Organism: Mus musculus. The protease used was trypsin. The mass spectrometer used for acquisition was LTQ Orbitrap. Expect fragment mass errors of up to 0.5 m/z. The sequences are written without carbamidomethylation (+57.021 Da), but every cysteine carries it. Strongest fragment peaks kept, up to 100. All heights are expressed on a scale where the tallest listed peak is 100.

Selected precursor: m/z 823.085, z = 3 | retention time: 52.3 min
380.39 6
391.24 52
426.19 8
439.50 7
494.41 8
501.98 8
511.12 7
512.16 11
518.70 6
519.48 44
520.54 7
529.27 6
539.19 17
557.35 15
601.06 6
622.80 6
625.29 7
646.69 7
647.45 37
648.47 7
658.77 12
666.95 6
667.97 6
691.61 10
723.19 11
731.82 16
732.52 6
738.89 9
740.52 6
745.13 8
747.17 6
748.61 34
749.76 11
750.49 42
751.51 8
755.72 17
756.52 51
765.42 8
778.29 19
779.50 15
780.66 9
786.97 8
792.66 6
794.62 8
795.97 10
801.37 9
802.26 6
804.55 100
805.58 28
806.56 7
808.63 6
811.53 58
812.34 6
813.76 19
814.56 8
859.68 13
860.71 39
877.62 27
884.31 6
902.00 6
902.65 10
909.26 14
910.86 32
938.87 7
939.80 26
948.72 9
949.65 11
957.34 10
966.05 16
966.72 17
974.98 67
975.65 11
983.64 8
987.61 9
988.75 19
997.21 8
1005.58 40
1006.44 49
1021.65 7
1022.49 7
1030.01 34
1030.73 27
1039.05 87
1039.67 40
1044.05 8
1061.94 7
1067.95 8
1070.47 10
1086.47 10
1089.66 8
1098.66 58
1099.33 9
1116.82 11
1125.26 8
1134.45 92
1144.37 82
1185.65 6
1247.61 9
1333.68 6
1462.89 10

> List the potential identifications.
SLAGQDQEEQK[+6.0201]LEQETQQPLR[+6.0201], probability 0.99

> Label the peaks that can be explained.
y3 391.24, y4 519.48, y5 647.45, y6 748.61, y7 877.62, y8 1005.58, y10 1247.61, y11++ 691.61, y12++ 755.72, y15++ 948.72, y16++ 1006.44, y17++ 1070.47, y18++ 1098.66, y19+++ 756.52, b10 1086.47, b12 1333.68, b13 1462.89, b13++ 731.82, b14++ 795.97, b15++ 860.71, b16++ 910.86, b17++ 974.98, b18++ 1039.05, b20++ 1144.37, y8-H2O 987.61, y19-H2O++ 1125.26, b17-H2O++ 966.05, b18-H2O++ 1030.01, a8 801.37, y9 or y19++ 1134.45, y4 M+1 520.54, y5 M+1 648.47, y6 M+1 749.76

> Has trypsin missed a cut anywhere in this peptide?
No.

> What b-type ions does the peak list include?
b10, b12, b13, b14, b15, b16, b17, b18 and b20.

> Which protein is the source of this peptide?
Nestin (Nes, Q6P5H2), residues 1032 to 1052.

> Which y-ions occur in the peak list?
y3, y4, y5, y6, y7, y8, y10, y11, y12, y15, y16, y17, y18 and y19.